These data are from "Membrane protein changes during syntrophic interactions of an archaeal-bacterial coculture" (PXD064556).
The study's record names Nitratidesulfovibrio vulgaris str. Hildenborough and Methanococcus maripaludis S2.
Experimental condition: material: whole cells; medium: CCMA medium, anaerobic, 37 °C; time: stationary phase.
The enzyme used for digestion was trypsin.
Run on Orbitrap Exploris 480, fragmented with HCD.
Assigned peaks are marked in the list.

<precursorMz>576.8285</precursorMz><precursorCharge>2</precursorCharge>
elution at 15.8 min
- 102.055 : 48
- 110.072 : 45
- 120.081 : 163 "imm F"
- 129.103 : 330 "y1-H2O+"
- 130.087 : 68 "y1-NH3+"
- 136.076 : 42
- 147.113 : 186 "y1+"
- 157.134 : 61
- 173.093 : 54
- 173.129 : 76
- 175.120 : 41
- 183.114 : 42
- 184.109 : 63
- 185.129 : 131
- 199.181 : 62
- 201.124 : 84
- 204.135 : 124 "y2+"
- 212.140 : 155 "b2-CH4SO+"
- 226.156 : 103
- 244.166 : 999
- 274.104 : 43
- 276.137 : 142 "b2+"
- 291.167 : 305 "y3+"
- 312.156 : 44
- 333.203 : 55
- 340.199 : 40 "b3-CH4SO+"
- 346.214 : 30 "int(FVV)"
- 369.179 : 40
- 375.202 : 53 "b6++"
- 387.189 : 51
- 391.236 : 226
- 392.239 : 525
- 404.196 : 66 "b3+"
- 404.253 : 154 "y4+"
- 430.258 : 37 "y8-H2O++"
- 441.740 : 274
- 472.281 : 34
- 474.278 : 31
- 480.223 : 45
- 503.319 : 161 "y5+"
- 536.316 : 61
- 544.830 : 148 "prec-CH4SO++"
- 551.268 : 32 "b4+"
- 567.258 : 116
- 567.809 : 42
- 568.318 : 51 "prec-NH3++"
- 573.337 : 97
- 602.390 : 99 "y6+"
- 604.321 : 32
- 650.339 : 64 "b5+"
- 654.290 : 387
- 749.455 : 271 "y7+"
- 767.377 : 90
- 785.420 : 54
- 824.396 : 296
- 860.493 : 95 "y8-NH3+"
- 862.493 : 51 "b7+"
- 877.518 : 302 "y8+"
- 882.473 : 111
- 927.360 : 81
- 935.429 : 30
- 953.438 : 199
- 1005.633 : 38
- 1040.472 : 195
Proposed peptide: M[Oxidation]KQFVVISGK (almost certain)
Elemental formula: C52H89N13O14S
Precursor error: +4.5 ppm
Cleavages seen: 8 of 9
Precursor neutral mass: 1151.642 Da
Order not fixed by the main ion series: M1-K2
Another precursor seems to contribute: LSEGLSSSMSR/2 at m/z 577.28, with y1+ = 175.120, b2+ = 201.124, b4+ = 387.189, y4+ = 480.223, y5+ = 567.258, y6+ = 654.290, y7+ = 767.377, y8+ = 824.396, y9+ = 953.438, y10+ = 1040.472